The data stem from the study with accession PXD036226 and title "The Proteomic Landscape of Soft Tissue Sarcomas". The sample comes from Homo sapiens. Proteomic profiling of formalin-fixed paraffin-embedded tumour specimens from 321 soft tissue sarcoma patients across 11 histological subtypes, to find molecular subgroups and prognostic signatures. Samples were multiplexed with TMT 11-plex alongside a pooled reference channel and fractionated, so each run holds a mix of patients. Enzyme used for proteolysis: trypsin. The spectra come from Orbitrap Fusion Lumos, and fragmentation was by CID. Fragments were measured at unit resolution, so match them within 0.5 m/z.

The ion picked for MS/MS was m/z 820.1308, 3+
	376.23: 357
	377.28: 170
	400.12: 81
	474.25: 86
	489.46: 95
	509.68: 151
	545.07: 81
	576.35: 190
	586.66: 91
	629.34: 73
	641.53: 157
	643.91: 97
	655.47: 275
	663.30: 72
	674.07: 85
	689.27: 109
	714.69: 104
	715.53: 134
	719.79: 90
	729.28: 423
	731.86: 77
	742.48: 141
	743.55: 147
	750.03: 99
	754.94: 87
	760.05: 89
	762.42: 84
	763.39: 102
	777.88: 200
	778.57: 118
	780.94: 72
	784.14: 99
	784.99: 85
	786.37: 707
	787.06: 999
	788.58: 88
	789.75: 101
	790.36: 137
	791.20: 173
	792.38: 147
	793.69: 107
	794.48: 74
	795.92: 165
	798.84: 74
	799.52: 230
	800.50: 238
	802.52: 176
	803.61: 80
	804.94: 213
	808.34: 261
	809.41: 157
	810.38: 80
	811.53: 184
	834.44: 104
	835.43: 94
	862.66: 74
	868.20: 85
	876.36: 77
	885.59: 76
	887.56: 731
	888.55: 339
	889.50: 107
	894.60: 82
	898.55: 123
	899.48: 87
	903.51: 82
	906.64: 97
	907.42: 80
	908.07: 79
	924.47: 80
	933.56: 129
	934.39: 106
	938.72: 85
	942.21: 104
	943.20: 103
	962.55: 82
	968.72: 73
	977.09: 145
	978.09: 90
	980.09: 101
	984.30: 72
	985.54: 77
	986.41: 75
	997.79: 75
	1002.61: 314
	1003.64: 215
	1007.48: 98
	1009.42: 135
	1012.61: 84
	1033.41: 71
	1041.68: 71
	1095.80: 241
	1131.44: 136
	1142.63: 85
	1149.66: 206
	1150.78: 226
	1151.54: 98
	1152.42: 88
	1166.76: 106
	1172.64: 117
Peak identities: y1 376.23 | y2 489.46 | y3 576.35 | b5 629.34 | y9²⁺ 643.91 | b11²⁺ 655.47 | b12²⁺ 729.28 | b6 742.48 | y11²⁺ 780.94 | b13²⁺ 786.37 | b7 799.52 | b15²⁺ 885.59 | y6 887.56 | y6 isotope 888.55 | b8 898.55 | b8 isotope 899.48 | b16²⁺ 942.21 | y7 1002.61 | y7 isotope 1003.64 | b9 1012.61 | y8 1149.66 | b10 1172.64
Candidate peptides:
#1 (tmt)-AGASIIGVNC(cam)HFDPTISLK(tmt): 0.99
PTMs: a TMT 6/10/11-plex tag on the N-terminus, carbamidomethylation on C10 and a TMT 6/10/11-plex tag on K19
Molecular formula: C104[13C]8H182N26[15N]2O31S
Calculated monoisotopic mass: 2457.3456 Da
Precursor mass error: +10.2 ppm
Protein: Betaine--homocysteine S-methyltransferase 1 (BHMT, Q93088)
Position in protein: 208-226
Observed mass: 2457.371 Da
Order not fixed by the main ion series: A1-I5, P14-T15